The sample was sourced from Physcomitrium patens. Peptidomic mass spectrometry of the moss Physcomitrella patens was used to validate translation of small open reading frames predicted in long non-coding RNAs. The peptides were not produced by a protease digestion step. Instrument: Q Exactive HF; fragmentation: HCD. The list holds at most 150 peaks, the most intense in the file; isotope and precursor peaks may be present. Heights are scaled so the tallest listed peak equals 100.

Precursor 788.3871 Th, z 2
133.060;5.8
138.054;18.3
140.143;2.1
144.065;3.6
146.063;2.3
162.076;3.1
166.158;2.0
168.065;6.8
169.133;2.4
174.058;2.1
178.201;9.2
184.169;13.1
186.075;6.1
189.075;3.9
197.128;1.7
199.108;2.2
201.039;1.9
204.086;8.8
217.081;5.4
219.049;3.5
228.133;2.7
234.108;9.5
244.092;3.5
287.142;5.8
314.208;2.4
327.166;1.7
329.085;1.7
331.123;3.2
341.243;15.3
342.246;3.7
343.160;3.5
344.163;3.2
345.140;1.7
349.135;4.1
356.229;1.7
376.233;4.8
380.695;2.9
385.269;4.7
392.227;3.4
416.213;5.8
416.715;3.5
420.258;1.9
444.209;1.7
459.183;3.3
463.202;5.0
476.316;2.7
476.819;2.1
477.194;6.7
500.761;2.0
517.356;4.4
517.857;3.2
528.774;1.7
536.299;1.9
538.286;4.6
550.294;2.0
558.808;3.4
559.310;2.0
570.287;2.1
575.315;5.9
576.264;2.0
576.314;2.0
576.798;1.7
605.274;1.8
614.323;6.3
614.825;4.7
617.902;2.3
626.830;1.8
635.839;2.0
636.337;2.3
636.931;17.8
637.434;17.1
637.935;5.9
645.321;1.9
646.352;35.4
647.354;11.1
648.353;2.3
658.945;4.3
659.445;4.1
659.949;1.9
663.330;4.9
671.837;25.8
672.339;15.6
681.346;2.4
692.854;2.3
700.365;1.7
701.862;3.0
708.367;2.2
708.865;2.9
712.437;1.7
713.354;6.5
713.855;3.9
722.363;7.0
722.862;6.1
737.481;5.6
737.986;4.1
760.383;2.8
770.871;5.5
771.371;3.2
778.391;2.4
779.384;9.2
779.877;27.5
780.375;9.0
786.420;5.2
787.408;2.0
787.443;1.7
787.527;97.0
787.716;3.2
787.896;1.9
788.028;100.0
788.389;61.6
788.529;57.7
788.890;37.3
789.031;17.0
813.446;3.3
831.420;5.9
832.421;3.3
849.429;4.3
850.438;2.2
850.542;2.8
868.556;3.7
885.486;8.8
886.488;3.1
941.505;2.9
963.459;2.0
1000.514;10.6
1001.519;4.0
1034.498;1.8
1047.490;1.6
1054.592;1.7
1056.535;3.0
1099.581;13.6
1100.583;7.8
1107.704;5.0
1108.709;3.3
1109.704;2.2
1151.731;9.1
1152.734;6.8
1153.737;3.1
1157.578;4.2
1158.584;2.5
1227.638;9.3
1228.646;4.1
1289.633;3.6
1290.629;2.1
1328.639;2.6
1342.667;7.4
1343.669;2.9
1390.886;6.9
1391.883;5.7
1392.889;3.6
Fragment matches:
y1	133.060
y2	234.108
y3	349.135
y4	477.194
y5	576.264
y9	1047.490
y12	1289.633
y12++	645.321
y13++	701.862
b1	174.058
b2	287.142
b7	786.420
b8	885.486
b9	1000.514
b9++	500.761
b10	1099.581
b10++	550.294
b11	1227.638
b11++	614.323
b12	1342.667
b12++	671.837
b13++	722.363
y2-NH3	217.081
y3-H2O	331.123
y4-H2O	459.183
y10-H2O	1157.578
y13-H2O++	692.854
b12-NH3++	663.330
b13-H2O++	713.354
a1	146.063
parent-H2O++	779.384
parent-NH3++	779.877
parent++	788.389
LGG internal	228.133
DVQ internal	343.160
QDT internal	345.140
LGGK internal	356.229
VQDT internal	444.209
b11++ iso1	614.825
b12++ iso1	672.339
b13-H2O++ iso1	713.855
b13++ iso1	722.862
parent-NH3++ iso1	780.375
parent++ iso1	788.890
b8 iso1	886.488
b9 iso1	1001.519
b10 iso1	1100.583
y10-H2O iso1	1158.584
b11 iso1	1228.646
y12 iso1	1290.629
b12 iso1	1343.669
Best candidate: [+42.0106]-MLGGKKEVDVQDTN
Est. probability: 0.99
Modified residues: acetylation on the N-terminus; Elemental formula: C65H110N18O25S; Monoisotopic mass: 1574.7610 Da; Intensity explained: 36%; Backbone bonds with an ion: 10 of 13; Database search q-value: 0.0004; Neutral mass: 1574.760 Da